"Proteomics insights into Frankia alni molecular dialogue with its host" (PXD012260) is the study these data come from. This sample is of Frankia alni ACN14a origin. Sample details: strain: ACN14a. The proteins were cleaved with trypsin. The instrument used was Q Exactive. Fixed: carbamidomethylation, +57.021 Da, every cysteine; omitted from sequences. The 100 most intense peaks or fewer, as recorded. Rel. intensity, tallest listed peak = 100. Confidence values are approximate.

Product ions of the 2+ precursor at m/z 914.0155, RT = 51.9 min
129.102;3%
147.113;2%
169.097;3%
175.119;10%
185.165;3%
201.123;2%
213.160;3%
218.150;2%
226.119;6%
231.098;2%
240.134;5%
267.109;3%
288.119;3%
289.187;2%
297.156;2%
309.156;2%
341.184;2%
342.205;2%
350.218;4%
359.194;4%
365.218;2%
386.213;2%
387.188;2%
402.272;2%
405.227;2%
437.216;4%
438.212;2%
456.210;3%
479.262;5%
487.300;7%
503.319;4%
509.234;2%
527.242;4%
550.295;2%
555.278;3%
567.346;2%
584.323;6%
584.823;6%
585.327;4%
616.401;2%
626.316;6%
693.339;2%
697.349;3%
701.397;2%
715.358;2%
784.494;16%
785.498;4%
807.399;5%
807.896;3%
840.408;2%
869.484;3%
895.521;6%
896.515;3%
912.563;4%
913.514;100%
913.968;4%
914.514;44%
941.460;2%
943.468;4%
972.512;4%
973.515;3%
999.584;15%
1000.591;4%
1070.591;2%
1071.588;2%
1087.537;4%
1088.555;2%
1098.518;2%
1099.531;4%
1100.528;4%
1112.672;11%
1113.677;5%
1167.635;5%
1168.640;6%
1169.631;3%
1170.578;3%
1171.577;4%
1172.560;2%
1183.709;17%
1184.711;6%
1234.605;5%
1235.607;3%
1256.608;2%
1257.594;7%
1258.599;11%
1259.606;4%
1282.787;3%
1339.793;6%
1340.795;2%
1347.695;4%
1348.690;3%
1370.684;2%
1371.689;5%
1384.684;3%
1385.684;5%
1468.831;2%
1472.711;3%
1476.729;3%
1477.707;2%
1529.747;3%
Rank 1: ASVTEGVALSQPALTLAAK [99%]
Molecular formula: C80H139N21O27 | Monoisotopic mass: 1826.0149 Da | Error: +0.8 ppm | Matched intensity: 29% | Bond coverage: 13 of 18 | Stretches of unproven order: A1-T4, S10-Q11, P12-A13
Annotation:
m/z 129.102: y1-H2O+
m/z 147.113: y1+
m/z 201.123: y2-NH3+
m/z 218.150: y2+
m/z 240.134: b3-H2O+
m/z 288.119: internal-TEG
m/z 289.187: y3+
m/z 297.156: internal-QPA
m/z 341.184: b4-H2O+
m/z 359.194: b4+
m/z 387.188: internal-VTEG
m/z 402.272: y4+
m/z 503.319: y5+
m/z 527.242: b6-H2O+
m/z 567.346: internal-PALTLA
m/z 616.401: y6+
m/z 626.316: b7-H2O+
m/z 697.349: b8-H2O+
m/z 715.358: b8+
m/z 784.494: y8+
m/z 785.498: y8+ iso1
m/z 869.484: y18-H2O++
m/z 895.521: y9-NH3+
m/z 999.584: y10+
m/z 1000.591: y10+ iso1
m/z 1112.672: y11+
m/z 1113.677: y11+ iso1
m/z 1183.709: y12+
m/z 1184.711: y12+ iso1
m/z 1282.787: y13+
m/z 1339.793: y14+
m/z 1340.795: y14+ iso1
m/z 1468.831: y15+